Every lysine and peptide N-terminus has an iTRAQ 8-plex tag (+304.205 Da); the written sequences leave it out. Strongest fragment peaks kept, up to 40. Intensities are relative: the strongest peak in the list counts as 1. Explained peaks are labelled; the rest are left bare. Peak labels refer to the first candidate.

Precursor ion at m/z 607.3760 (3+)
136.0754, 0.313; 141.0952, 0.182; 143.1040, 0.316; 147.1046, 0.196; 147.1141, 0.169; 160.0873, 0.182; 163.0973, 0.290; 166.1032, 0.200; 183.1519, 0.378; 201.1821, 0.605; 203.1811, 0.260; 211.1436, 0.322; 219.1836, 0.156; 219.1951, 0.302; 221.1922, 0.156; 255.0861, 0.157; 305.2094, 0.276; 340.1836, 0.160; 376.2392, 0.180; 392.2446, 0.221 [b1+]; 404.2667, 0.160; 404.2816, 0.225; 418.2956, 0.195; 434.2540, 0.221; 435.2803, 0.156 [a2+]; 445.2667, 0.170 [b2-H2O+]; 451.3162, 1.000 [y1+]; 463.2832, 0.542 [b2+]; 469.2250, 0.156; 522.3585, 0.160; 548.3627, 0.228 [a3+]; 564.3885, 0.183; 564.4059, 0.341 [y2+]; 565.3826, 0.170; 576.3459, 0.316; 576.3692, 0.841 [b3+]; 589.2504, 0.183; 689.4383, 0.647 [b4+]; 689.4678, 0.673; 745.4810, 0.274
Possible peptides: {"SAIIPLEEVIK": "highly likely, 90%"}
Modifications: only the fixed ones
Elemental formula: C70[13C]14H146N18[15N]2O23
Calculated monoisotopic mass: 1819.1280 Da
Matched intensity: 35%
Bonds covered: 6 of 10
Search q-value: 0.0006
Source protein: Sugar kinase (TEU_01625, A0A097QRN5)
Protein positions: 269-279
Taxon: Thermococcus eurythermalis
Observed mass: 1819.106 Da

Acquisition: The sample analysed here came from Thermococcus eurythermalis. Sample conditions: strain: A501; material: cells; medium: Thermococcales rich medium; genome: CP008887-CP008888. Proteins were proteolysed with trypsin. Data acquired on TripleTOF 5600.